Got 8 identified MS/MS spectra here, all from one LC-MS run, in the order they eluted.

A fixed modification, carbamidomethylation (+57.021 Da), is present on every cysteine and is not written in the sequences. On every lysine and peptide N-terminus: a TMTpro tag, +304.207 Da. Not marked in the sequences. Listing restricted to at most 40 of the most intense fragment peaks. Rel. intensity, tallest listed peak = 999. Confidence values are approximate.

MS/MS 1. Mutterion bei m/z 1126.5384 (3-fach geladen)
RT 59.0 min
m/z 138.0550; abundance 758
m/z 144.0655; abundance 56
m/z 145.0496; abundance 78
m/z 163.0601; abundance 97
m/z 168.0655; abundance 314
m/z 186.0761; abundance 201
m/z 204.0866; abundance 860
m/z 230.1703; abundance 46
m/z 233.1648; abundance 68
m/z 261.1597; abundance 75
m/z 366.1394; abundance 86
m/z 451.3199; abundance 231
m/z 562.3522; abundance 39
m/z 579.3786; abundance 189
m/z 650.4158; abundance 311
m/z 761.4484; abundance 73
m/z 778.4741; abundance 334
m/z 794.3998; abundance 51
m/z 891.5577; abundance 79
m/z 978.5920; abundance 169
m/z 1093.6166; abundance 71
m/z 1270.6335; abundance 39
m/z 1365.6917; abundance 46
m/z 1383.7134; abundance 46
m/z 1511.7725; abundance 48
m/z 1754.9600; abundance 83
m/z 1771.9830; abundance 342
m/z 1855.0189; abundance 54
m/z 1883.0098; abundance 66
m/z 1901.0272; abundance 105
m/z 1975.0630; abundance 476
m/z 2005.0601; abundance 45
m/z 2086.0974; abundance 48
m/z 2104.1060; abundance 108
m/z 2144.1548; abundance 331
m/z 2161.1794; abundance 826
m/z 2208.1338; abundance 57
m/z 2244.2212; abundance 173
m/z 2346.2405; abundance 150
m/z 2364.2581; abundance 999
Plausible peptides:
  FLEPYN[Glycan:HexNAc2Hex5]DSIQAQK: very likely, 90%
Elemental formula: C132[13C]14H231N21[15N]4O64 | Bonds covered: 7 of 12 | Residues the ladder does not order: F1-N6
Annotation: y1+ +K (451.3199); y2+ +Q (579.3786); y3+ +A (650.4158); y4+ +Q (778.4741); y5+ +I (891.5577); y6+ +S (978.5920); y7+ +D (1093.6166); b8+ (1270.6335); b9+ +I (1383.7134); b10+ +Q (1511.7725); y2-NH3+ (562.3522); y4-NH3+ (761.4484); b9-H2O+ (1365.6917); HexNAc fragment (138.0550); HexNAc fragment (144.0655); HexNAc-2H2O (168.0655); HexNAc-H2O (186.0761); HexNAc (204.0866); HexHexNAc (366.1394); Y0+ (2161.1794); Y1+ (2364.2581)

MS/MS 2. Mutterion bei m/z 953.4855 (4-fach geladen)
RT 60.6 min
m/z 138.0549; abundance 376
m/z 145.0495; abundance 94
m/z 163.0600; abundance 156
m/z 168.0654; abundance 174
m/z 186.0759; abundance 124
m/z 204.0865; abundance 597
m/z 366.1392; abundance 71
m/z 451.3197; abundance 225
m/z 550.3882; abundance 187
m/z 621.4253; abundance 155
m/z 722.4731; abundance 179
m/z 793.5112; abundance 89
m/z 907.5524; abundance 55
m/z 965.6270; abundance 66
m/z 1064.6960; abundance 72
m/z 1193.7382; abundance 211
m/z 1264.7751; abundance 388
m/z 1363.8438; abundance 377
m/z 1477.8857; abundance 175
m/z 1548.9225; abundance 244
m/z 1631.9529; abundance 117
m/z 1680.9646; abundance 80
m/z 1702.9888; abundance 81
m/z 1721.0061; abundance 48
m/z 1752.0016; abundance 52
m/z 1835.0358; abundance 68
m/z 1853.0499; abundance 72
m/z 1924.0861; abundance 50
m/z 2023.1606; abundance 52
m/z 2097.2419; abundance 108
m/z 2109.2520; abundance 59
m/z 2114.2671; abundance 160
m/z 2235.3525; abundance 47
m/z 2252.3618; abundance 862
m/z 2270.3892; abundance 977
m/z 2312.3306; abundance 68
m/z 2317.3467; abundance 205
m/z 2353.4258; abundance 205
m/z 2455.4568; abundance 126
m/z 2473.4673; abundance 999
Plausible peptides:
  KVEVEAVN[Glycan:HexNAc2Hex7]ATAVK: very likely, 90%
Elemental formula: C141[13C]21H275N21[15N]6O74 | Bonds covered: 10 of 12 | Residues the ladder does not order: K1-E3
Annotation: y1+ +K (451.3197); y2+ +V (550.3882); y3+ +A (621.4253); y4+ +T (722.4731); y5+ +A (793.5112); y6+ +N (907.5524); b3+ +KVE (965.6270); b4+ +V (1064.6960); b5+ +E (1193.7382); b6+ +A (1264.7751); b7+ +V (1363.8438); b8+ +N (1477.8857); b9+ +A (1548.9225); b11+ +TA (1721.0061); b10-H2O+ (1631.9529); b11-H2O+ (1702.9888); HexNAc fragment (138.0549); HexNAc-2H2O (168.0654); HexNAc-H2O (186.0759); HexNAc (204.0865); HexHexNAc (366.1392); Y0+ (2270.3892); Y1+ (2473.4673)

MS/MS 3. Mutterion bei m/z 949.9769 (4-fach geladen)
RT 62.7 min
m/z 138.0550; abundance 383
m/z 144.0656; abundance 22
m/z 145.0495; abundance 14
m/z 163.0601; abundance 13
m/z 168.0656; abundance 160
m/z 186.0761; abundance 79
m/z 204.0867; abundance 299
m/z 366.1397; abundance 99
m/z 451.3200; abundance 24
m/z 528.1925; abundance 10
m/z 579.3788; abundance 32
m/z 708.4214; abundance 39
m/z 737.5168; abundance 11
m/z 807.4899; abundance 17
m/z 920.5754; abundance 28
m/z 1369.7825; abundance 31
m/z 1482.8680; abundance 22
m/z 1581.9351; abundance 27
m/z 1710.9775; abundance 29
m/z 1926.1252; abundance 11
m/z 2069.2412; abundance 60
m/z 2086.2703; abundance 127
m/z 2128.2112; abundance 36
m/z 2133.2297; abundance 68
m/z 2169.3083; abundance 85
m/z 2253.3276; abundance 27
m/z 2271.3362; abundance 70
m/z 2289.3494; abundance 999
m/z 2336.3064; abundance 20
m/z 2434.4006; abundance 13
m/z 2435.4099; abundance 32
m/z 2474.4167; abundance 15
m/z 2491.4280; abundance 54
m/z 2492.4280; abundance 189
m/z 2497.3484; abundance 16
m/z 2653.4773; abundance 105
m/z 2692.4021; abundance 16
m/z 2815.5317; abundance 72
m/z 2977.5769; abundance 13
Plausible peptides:
  KNVTDLVEGAK plus an N-glycan near 1711 Da; its composition is open: very likely, 90%
Annotation: y1+ +K (451.3200); y3+ +GA (579.3788); y4+ +E (708.4214); y5+ +V (807.4899); y6+ +L (920.5754); b1+ +K (737.5168); HexNAc fragment (138.0550); HexNAc fragment (144.0656); HexNAc-2H2O (168.0656); HexNAc-H2O (186.0761); HexNAc (204.0867); HexHexNAc (366.1397); Hex2HexNAc (528.1925); Y0+ (2086.2703); Y1+ (2289.3494); Y2+ (2492.4280)

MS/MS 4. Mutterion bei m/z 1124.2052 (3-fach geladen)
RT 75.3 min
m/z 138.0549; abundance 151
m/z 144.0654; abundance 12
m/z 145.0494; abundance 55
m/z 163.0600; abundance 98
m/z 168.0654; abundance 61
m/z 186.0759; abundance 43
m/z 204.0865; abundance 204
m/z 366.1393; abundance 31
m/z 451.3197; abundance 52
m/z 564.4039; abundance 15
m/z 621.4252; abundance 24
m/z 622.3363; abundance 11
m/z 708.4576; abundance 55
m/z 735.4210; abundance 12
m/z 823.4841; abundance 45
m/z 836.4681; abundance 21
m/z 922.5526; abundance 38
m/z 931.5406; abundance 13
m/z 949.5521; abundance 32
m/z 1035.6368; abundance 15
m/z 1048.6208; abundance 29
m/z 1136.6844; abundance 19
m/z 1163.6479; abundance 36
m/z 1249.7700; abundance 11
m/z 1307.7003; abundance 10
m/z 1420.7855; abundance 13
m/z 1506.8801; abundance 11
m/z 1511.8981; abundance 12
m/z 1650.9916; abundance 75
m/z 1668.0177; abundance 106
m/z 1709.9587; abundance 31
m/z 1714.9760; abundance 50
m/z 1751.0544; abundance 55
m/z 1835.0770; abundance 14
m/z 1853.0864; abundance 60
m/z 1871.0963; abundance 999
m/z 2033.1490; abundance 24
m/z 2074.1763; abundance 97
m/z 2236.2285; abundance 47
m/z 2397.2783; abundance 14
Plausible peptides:
  N[Glycan:HexNAc2Hex8]LTIVDSGLK: very likely, 90%
Elemental formula: C126[13C]14H238N16[15N]4O72 | Bonds covered: 9 of 9 | Residues the ladder does not order: none
Annotation: y1+ +K (451.3197); y2+ +L (564.4039); y3+ +G (621.4252); y4+ +S (708.4576); y5+ +D (823.4841); y6+ +V (922.5526); y7+ +I (1035.6368); y8+ +T (1136.6844); y9+ +L (1249.7700); HexNAc fragment (138.0549); HexNAc fragment (144.0654); HexNAc-2H2O (168.0654); HexNAc-H2O (186.0759); HexNAc (204.0865); HexHexNAc (366.1393); Y0+ (1668.0177); Y1+ (1871.0963); Y2+ (2074.1763); Y3+ (2236.2285)

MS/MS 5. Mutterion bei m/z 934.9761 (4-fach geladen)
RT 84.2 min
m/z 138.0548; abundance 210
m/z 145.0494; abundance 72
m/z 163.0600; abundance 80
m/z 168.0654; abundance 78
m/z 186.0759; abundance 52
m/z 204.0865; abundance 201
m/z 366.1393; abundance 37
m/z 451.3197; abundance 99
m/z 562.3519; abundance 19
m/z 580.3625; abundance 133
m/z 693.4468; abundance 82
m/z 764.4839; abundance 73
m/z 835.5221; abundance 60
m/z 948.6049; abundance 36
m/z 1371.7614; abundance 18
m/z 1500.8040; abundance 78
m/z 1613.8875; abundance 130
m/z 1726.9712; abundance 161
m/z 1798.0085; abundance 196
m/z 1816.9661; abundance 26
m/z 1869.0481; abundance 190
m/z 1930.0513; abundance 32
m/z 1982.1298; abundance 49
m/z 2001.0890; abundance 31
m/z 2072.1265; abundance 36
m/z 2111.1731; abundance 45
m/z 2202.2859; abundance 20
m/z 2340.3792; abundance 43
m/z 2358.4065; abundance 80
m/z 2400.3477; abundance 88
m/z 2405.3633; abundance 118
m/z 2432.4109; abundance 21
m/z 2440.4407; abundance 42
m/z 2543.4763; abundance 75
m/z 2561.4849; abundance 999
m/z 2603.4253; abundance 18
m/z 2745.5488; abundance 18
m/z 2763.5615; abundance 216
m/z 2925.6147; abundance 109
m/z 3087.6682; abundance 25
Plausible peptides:
  N[Glycan:HexNAc2Hex6]STKEEILAALEK: very likely, 90%
Elemental formula: C138[13C]21H269N21[15N]6O72 | Bonds covered: 6 of 12 | Residues the ladder does not order: N1-I7
Annotation: y1+ +K (451.3197); y2+ +E (580.3625); y3+ +L (693.4468); y4+ +A (764.4839); y5+ +A (835.5221); y6+ +L (948.6049); y2-H2O+ (562.3519); HexNAc fragment (138.0548); HexNAc-2H2O (168.0654); HexNAc-H2O (186.0759); HexNAc (204.0865); HexHexNAc (366.1393); Y0+ (2358.4065); Y1+ (2561.4849)

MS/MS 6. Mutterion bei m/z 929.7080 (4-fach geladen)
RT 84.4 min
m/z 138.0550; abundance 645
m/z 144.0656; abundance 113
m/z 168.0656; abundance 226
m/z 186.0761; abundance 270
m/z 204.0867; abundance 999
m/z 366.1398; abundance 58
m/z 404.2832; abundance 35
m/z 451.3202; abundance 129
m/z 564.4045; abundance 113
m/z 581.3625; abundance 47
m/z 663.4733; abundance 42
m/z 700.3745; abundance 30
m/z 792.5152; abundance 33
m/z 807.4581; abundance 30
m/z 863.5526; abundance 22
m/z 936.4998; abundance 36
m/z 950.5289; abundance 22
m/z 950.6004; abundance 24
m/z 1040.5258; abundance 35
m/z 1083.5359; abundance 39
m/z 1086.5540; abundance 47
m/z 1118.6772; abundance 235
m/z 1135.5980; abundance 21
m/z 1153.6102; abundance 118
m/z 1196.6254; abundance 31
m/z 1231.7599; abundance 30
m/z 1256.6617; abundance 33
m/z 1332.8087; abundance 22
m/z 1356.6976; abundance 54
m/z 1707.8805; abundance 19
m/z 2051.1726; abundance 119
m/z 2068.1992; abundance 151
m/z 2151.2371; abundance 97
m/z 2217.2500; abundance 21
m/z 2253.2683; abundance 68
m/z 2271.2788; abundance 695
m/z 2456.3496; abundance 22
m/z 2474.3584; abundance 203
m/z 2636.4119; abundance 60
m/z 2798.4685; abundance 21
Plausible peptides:
  VSN[Glycan:HexNAc5Hex3Fuc1]MTLPASAEVLK: very likely, 90%
Elemental formula: C143[13C]14H265N23[15N]4O71S | Bonds covered: 9 of 13 | Residues the ladder does not order: S2-M4, P7-S9
Annotation: y1+ +K (451.3202); y2+ +L (564.4045); y3+ +V (663.4733); y4+ +E (792.5152); y5+ +A (863.5526); y8+ +PAS (1118.6772); y9+ +L (1231.7599); y10+ +T (1332.8087); b1+ +V (404.2832); b6+ (950.5289); HexNAc fragment (138.0550); HexNAc fragment (144.0656); HexNAc-2H2O (168.0656); HexNAc-H2O (186.0761); HexNAc (204.0867); HexHexNAc (366.1398); Y4++++ (700.3745); Y0+ (2068.1992); Y1+ (2271.2788); Y2+ (2474.3584); Y3+ (2636.4119); Y4+ (2798.4685)

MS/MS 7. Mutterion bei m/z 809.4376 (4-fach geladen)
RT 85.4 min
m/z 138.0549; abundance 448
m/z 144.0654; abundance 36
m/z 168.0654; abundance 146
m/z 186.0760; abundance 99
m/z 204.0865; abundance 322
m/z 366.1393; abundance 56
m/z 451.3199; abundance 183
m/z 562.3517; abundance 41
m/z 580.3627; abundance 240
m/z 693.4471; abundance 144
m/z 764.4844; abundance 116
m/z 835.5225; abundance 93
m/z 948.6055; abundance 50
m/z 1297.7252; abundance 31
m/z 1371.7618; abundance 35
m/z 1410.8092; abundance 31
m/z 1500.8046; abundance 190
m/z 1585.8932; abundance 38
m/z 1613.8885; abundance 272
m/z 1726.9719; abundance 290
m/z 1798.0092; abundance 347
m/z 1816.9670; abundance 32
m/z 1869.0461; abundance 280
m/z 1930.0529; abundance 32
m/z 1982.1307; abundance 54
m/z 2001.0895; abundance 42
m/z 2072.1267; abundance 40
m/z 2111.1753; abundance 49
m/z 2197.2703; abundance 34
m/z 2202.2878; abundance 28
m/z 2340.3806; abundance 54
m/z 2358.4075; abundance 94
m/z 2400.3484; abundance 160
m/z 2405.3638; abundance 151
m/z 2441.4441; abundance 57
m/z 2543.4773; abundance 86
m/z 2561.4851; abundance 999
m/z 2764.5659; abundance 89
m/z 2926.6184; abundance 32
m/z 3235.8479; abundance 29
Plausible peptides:
  N[Glycan:HexNAc2Hex2Fuc1]STKEEILAALEK: very likely, 90%
Elemental formula: C120[13C]21H239N21[15N]6O56 | Bonds covered: 7 of 12 | Residues the ladder does not order: N1-E6
Annotation: y1+ +K (451.3199); y2+ +E (580.3627); y3+ +L (693.4471); y4+ +A (764.4844); y5+ +A (835.5225); y6+ +L (948.6055); b6+ (1297.7252); b7+ +I (1410.8092); y2-H2O+ (562.3517); HexNAc fragment (138.0549); HexNAc fragment (144.0654); HexNAc-2H2O (168.0654); HexNAc-H2O (186.0760); HexNAc (204.0865); HexHexNAc (366.1393); Y0+ (2358.4075); Y1+ (2561.4851); Y2+ (2764.5659); Y3+ (2926.6184)

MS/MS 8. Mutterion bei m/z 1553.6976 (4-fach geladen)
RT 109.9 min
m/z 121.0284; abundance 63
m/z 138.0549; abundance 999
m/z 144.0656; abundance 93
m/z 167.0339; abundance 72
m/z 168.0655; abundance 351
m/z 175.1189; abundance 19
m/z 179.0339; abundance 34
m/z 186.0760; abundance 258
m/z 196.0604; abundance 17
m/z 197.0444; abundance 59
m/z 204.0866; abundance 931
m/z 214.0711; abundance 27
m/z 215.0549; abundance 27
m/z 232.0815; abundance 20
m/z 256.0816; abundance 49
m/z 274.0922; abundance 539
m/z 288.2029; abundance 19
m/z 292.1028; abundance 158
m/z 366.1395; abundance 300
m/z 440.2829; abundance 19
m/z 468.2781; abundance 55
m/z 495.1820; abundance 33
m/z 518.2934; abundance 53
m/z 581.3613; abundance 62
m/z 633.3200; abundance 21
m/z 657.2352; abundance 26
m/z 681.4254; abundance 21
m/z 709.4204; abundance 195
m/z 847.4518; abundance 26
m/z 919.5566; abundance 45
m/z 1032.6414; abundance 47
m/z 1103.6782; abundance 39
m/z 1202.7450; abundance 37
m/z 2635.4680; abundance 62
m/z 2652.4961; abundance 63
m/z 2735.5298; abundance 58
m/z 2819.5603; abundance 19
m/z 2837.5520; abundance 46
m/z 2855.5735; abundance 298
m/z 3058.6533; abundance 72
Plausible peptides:
  YLQPLLAVQFTNLTLDTEIR, glycosylated (about 3559 Da of glycan, composition uncertain): very likely, 90%
Annotation: y1+ +R (175.1189); y2+ +I (288.2029); y4+ +TE (518.2934); y5+ +D (633.3200); y7+ +TL (847.4518); b1+ +Y (468.2781); b2+ +L (581.3613); b3+ +Q (709.4204); b5+ +PL (919.5566); b6+ +L (1032.6414); b7+ +A (1103.6782); b8+ +V (1202.7450); a1+ (440.2829); a3+ (681.4254); HexNAc fragment (138.0549); HexNAc fragment (144.0656); HexNAc-2H2O (168.0655); HexNAc-H2O (186.0760); HexNAc (204.0866); NeuAc-H2O (274.0922); NeuAc (292.1028); HexHexNAc (366.1395); HexHexNAcNeuAc (657.2352); Y0+ (2652.4961); Y1+ (2855.5735); Y2+ (3058.6533)

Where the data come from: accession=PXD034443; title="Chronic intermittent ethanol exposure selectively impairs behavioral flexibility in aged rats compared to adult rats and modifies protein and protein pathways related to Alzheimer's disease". Taxon: Rattus norvegicus. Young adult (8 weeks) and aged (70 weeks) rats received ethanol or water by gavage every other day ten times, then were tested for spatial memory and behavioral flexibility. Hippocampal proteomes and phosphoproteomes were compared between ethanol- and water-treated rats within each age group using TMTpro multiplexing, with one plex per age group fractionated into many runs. Conditions of this sample: material: hippocampus; time: young adult (8 weeks old at start); tmt mix: ethanol gavage and water gavage rats; fraction: 5. Peptides were generated by digestion with trypsin. Spectra were acquired on Q Exactive HF.